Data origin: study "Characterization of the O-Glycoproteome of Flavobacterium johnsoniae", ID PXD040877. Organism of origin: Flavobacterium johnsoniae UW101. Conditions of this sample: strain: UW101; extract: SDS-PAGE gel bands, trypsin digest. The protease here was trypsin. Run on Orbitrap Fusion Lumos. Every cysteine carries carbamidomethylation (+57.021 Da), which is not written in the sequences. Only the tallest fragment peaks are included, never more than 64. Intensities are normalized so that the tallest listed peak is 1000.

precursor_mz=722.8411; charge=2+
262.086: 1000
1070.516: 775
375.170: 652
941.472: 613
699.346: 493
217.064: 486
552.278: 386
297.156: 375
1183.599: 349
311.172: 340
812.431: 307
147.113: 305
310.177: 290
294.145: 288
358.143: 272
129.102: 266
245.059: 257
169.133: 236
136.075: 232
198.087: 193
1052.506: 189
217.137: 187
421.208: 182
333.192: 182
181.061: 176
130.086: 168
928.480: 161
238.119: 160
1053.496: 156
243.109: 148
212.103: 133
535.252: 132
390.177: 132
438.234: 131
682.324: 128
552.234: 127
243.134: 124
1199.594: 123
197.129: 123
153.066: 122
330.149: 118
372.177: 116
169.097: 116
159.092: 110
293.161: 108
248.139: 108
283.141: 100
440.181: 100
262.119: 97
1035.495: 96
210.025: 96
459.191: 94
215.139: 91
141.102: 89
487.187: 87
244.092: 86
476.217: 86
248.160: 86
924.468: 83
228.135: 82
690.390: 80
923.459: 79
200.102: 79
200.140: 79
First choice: M(ox)NLEELFNQYK
Posterior probability: 99%
Calculated mass: 1443.6704 Da
Precursor mass error: -1.9 ppm
Intensity explained: 67%
Cleavages seen: 9 of 10
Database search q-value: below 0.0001
Observed mass: 1443.668 Da
Annotated peaks:
262.086: 1000 <b2>
1070.516: 775 <y8>
375.170: 652 <b3>
941.472: 613 <y7>
699.346: 493 <y5>
217.064: 486 <?>
552.278: 386 <y4>
297.156: 375 <?>
1183.599: 349 <y9>
311.172: 340 <b3-CH4SO>
812.431: 307 <y6>
147.113: 305 <y1>
310.177: 290 <y2>
294.145: 288 <?>
358.143: 272 <b3-NH3>
129.102: 266 <y1-H2O>
245.059: 257 <b2-NH3>
169.133: 236 <?>
136.075: 232 <immonium Y>
198.087: 193 <b2-CH4SO>
1052.506: 189 <y8-H2O>
217.137: 187 <?>
421.208: 182 <y3-NH3>
333.192: 182 <?>
181.061: 176 <?>
130.086: 168 <y1-NH3>
928.480: 161 <?>
238.119: 160 <?>
1053.496: 156 <y8-NH3>
243.109: 148 <internal NQ>
212.103: 133 <?>
535.252: 132 <y4-NH3>
390.177: 132 <internal FNQ>
438.234: 131 <y3>
682.324: 128 <y5-NH3>
552.234: 127 <?>
243.134: 124 <internal LE>
1199.594: 123 <?>
197.129: 123 <?>
153.066: 122 <?>
330.149: 118 <?>
372.177: 116 <internal LEE>
169.097: 116 <?>
159.092: 110 <?>
293.161: 108 <?>
248.139: 108 <?>
283.141: 100 <?>
440.181: 100 <?>
262.119: 97 <internal FN>
1035.495: 96 <?>
210.025: 96 <?>
459.191: 94 <?>
215.139: 91 <internal LE-CO>
141.102: 89 <?>
487.187: 87 <b4-NH3>
244.092: 86 <?>
476.217: 86 <?>
248.160: 86 <?>
924.468: 83 <y7-H2O+i>
228.135: 82 <internal NL>
690.390: 80 <?>
923.459: 79 <y7-H2O>
200.102: 79 <?>
200.140: 79 <internal NL-CO>